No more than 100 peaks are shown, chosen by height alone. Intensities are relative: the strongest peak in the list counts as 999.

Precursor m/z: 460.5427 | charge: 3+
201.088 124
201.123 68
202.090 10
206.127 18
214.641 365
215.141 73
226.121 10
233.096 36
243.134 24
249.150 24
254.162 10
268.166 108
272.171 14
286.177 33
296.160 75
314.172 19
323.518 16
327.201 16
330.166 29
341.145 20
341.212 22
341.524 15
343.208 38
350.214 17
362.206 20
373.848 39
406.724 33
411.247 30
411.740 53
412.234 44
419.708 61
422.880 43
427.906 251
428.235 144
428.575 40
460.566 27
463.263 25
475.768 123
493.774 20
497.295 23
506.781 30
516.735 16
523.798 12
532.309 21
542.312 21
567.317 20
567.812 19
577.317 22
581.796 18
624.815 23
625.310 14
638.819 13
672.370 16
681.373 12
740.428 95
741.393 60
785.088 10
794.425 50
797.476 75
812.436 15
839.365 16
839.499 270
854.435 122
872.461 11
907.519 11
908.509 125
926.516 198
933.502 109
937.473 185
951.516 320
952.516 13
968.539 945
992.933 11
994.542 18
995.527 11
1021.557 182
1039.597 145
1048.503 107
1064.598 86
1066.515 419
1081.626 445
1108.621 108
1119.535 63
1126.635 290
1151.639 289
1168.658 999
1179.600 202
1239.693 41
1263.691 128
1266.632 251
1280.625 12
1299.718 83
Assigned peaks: none
Plausible peptides: none found

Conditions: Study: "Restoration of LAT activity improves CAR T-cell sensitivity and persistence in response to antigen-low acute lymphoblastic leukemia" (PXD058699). The sample is from Homo sapiens. Proteins were cut into peptides with trypsin. Which instrument? Q Exactive HF-X. Note that fragments of known charge are reported as if singly charged.